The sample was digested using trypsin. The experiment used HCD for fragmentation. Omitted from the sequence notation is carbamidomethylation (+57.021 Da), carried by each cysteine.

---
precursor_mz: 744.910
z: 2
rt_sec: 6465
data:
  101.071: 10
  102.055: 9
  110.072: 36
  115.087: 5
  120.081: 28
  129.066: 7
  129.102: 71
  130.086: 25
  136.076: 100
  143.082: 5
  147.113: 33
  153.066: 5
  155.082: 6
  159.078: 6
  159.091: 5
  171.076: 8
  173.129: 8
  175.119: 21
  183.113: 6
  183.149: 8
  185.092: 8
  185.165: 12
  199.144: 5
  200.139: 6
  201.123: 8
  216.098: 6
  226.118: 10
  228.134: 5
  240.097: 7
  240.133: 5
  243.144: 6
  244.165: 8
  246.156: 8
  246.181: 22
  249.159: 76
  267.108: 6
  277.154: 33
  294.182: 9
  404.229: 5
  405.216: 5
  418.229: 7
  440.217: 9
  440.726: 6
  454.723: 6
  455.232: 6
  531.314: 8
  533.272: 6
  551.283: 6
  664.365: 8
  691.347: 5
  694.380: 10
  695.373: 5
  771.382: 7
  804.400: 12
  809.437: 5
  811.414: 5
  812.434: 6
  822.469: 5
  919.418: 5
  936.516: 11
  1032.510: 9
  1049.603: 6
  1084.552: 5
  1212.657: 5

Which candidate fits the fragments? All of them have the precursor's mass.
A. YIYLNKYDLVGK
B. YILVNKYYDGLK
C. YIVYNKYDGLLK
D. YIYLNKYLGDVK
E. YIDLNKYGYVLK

D, which is YIYLNKYLGDVK. Counting the matched b and y ions gives 9 for A, 3 for B, 3 for C, 11 for D and 3 for E.

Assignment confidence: 0.99
Marked peaks: 147.113 = y1; 246.181 = y2; 418.229 = y4; 531.314 = y5; 694.380 = y6; 822.469 = y7; 936.516 = y8; 1049.603 = y9; 1212.657 = y10; 277.154 = b2; 440.217 = b3; 129.102 = y1-H2O; 130.086 = y1-NH3; 249.159 = a2; 200.139 = int(LN-CO); 228.134 = int(LN); 243.144 = int(NK); 136.076 = immonium Y